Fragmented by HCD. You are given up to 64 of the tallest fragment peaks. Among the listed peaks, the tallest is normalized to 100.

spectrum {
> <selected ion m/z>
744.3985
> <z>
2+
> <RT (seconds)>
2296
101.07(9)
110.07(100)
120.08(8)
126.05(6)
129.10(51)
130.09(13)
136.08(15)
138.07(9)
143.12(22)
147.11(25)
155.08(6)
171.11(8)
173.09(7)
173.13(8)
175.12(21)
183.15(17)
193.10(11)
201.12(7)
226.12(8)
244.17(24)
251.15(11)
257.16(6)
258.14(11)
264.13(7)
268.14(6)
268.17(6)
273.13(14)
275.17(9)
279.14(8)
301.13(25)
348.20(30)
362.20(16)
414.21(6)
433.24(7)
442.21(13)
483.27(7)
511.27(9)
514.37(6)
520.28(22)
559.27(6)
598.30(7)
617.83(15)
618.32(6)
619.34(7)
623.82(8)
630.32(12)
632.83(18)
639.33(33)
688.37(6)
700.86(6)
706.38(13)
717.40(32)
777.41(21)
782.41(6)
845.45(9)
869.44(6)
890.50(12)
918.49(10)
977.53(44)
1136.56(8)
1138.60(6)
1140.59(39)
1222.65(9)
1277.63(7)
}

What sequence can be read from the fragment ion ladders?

For precursor m/z 744.3985 and charge 2+: neutral mass 1486.782 Da.

y ions read from the C-terminal end; the starting point is water plus a proton (19.018):
y1 147.11: +128.09 = K
y2 275.17: +128.06 = Q
y3 362.20: +87.03 = S
y4 433.24: +71.04 = A
y5 520.28: +87.04 = S
y6 619.34: +99.06 = V
y7 706.38: +87.04 = S
y8 777.41: +71.03 = A
y9 890.50: +113.09 = L/I
y10 977.53: +87.03 = S
y11 1140.59: +163.06 = Y
Interval from the last y ion to the full peptide (MH+): 347.20 = a stretch that the mass alone does not identify

b ladder (N-terminus first), start = proton (1.007):
b? 348.20: +347.19 = a stretch that the mass alone does not identify
b? 511.27: +163.07 = Y
b? 598.30: +87.03 = S

The steps fix [347.19]YSLASVSASQK, where a mass stands for residues that they leave open. Any L could be I.

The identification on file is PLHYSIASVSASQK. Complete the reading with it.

Gap 347.19 -> PLH (347.196)
Its calculated mass is 1486.778 Da, and the precursor gives 1486.782.

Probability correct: 0.99
Ion assignments:
  147.11 y1
  275.17 y2
  362.20 y3
  433.24 y4
  520.28 y5
  619.34 y6
  706.38 y7
  777.41 y8
  890.50 y9
  977.53 y10
  1140.59 y11
  639.33 y12(2+)
  348.20 b3
  511.27 b4
  598.30 b5
  129.10 y1-H2O
  130.09 y1-NH3
  257.16 y2-H2O
  258.14 y2-NH3
  688.37 y7-H2O
  630.32 y12-H2O(2+)
  183.15 a2
  173.13 internal SI-CO
  201.12 internal SI
  251.15 internal LH
  273.13 internal HY-CO
  301.13 internal HY
  101.07 Imm-Q
  110.07 Imm-H
  136.08 Imm-Y